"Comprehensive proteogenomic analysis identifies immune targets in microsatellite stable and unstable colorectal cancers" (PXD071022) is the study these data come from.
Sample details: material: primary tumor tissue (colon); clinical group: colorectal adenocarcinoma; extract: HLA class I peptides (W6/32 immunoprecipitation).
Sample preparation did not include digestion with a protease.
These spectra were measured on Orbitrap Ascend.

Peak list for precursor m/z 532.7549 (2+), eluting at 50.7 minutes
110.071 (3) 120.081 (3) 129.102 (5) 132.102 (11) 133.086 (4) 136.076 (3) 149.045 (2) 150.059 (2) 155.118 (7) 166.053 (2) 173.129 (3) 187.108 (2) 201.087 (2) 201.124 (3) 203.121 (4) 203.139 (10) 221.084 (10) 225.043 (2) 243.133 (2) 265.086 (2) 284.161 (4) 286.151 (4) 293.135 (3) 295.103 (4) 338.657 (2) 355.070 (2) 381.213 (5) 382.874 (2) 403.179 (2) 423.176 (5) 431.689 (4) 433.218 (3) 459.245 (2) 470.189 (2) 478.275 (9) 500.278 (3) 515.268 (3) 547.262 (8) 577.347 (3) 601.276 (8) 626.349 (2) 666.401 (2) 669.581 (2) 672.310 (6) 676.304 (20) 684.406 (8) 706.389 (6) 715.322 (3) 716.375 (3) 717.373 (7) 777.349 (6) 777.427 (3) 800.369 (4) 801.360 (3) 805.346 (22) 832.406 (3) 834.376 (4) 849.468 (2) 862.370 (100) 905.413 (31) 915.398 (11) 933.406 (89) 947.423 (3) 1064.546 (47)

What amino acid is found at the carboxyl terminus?
That is leucine or isoleucine (L/I).

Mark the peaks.
132.102 is y1 +L | 203.139 is y2 +A | 286.151 is b2 +RE | 433.218 is b3 +F | 547.262 is b4 +N | 676.304 is b5 +E | 338.657 is b5++ | 805.346 is b6 +E | 403.179 is b6++ | 862.370 is b7 +G | 431.689 is b7++ | 933.406 is b8 +A | 423.176 is b7-NH3++ | 915.398 is b8-H2O | 777.349 is a6 | 834.376 is a7 | 905.413 is a8 | 120.081 is imm F

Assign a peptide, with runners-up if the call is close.
REFNEEGAL
Assignment confidence: 0.99
Not ruled out: none in contention

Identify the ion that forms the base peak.
Peak at m/z 862.370, assigned b7: the first 7 residues (REFNEEG), charge 1+.

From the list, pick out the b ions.
b2, b3, b4, b5, b6, b7 and b8.

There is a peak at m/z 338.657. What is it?
mz=338.657; ion=b5++; description=the first 5 residues (REFNE), charge 2+

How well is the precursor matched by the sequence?
The error is +1.7 ppm relative to the theoretical m/z of 532.7540.